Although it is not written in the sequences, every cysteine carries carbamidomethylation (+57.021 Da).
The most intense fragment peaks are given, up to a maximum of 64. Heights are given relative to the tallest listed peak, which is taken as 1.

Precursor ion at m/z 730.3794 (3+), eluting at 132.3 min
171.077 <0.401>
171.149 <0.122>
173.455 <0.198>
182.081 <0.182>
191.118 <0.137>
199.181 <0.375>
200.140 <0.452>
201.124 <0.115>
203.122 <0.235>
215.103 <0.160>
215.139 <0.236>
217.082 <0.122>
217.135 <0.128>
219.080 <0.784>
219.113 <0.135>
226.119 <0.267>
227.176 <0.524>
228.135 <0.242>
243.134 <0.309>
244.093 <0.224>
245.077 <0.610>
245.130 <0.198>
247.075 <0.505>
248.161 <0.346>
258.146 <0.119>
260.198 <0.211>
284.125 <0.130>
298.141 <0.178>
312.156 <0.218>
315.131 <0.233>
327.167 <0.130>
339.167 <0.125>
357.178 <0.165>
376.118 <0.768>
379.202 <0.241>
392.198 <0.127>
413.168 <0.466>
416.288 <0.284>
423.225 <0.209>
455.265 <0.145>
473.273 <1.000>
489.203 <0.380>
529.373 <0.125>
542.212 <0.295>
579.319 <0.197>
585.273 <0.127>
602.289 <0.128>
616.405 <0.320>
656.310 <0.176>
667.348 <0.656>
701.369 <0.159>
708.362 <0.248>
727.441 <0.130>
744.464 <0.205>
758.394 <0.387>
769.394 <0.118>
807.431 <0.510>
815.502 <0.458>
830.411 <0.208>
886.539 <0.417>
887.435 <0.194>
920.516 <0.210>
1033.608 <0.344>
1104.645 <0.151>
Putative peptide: NIDTIDYVVVNLYPFFEK
Conf.: tentative
Alternative assignments: -
Observed mass: 2188.116 Da
Ions assigned: 667.348 [y5], 200.140 [a2], 228.135 [b2], 423.225 [y3], 830.411 [y6], 258.146 [y2-H2O]
Looks chimeric with: DMELIELNEAFAAQSLGVIK, 3+, precursor 731.05. Ions: 247.075 [b2], 260.198 [y2], 376.118 [b3], 416.288 [y4], 489.203 [b4], 529.373 [y5], 602.289 [b5], 616.405 [y6], 744.464 [y7], 815.502 [y8], 886.539 [y9], 1033.608 [y10], 1104.645 [y11]

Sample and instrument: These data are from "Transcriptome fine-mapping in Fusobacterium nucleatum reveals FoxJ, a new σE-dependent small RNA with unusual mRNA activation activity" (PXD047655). The sample derives from Fusobacterium nucleatum subsp. nucleatum ATCC 23726. Protease used: trypsin. Spectra were recorded on Orbitrap Fusion using HCD fragmentation.